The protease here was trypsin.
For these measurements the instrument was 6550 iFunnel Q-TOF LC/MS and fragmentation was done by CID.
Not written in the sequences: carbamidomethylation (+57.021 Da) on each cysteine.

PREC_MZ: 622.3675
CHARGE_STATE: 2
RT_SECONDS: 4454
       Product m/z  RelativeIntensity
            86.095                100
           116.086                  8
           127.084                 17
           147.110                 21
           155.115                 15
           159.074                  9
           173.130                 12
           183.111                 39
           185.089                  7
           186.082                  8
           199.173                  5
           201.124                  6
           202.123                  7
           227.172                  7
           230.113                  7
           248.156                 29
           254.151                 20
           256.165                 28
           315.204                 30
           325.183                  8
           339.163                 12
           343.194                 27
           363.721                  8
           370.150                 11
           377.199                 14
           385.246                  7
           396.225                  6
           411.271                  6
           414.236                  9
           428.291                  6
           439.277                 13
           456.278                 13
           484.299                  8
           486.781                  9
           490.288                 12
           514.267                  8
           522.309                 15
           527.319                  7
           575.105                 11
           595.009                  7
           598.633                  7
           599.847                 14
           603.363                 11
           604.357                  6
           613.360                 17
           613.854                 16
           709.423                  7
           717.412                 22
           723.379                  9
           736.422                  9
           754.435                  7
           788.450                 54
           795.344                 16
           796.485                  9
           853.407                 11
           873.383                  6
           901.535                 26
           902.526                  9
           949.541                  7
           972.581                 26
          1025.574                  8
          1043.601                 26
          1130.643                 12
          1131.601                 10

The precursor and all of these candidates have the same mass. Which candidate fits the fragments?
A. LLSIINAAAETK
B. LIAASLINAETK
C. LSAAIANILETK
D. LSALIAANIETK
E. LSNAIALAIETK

Selected: C, LSAAIANILETK. For the b and y ions, the match counts are 6 for A, 8 for B, 18 for C, 12 for D and 9 for E.

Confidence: 0.99
Fragment annotation: 86.095 imm(L/I), 788.450 y7, 183.111 b2-H2O, 248.156 y2, 256.165 int(AAI), 343.194 b4, 901.535 y8, 972.581 y9, 1043.601 y10, 717.412 y6, 147.110 y1, 254.151 b3-H2O, 613.360 parent-H2O 2+, 613.854 parent-NH3 2+, 522.309 y10 2+, 377.199 y3, 456.278 b5, 173.130 a2, 490.288 y4, 1130.643 y11, 603.363 y5, 486.781 y9 2+, 736.422 b8-H2O, 159.074 int(SA), 1025.574 y10-H2O, 325.183 b4-H2O, 527.319 b6, 754.435 b8, 227.172 int(IL), 230.113 int(SAA), 201.124 b2